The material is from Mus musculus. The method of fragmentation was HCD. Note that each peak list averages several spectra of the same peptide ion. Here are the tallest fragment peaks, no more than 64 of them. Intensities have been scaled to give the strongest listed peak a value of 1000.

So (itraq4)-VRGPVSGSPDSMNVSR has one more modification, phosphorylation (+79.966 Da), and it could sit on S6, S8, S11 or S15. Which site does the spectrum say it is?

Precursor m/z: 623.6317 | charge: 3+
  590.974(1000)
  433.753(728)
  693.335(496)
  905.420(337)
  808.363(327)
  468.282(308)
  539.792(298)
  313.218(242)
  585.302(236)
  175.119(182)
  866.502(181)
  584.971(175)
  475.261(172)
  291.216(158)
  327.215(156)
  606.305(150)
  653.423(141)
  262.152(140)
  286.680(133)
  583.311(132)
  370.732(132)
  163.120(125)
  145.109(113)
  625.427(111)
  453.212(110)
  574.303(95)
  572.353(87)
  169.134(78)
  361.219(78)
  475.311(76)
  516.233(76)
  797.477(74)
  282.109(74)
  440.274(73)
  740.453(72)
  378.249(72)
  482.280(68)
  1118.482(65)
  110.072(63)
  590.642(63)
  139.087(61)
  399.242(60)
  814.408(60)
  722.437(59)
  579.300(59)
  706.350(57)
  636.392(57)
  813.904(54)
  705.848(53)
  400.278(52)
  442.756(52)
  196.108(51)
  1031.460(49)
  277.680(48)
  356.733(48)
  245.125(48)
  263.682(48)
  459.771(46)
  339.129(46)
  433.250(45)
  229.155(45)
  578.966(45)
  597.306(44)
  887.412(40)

S8 bears the modification, and the peptide is (itraq4)-VRGPVSGS(ph)PDSMNVSR. The ions b6 2+ at 370.732, b6 at 740.453 and b7 at 797.477 fit S8 and not S6. Agreement with y6 at 693.335, y7 at 808.363 and y8 at 905.420 is found for S8 but not for S11. S8 accounts for y6 at 693.335, y7 at 808.363 and y8 at 905.420, which S15 cannot do.

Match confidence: very strong, 99%
Fragment assignments:
175.119	y1
262.152	y2
361.219	y3
475.261	y4
606.305	y5
693.335	y6
808.363	y7
905.420	y8
453.212	y8 2+
400.278	b2
229.155	b3 2+
277.680	b4 2+
653.423	b5
327.215	b5 2+
740.453	b6
370.732	b6 2+
797.477	b7
399.242	b7 2+
245.125	y2-NH3
887.412	y8-H2O
1031.460	y10-H3PO4
516.233	y10-H3PO4 2+
1118.482	y11-H3PO4
440.274	b3-NH3
636.392	b5-NH3
866.502	b8-H3PO4
433.753	b8-H3PO4 2+
482.280	b9-H3PO4 2+
539.792	b10-H3PO4 2+
583.311	b11-H3PO4 2+
705.848	b13-H3PO4 2+
625.427	a5
590.974	precursor-H3PO4 3+
145.109	tag ion
706.350	b13-H3PO4 2+ iso1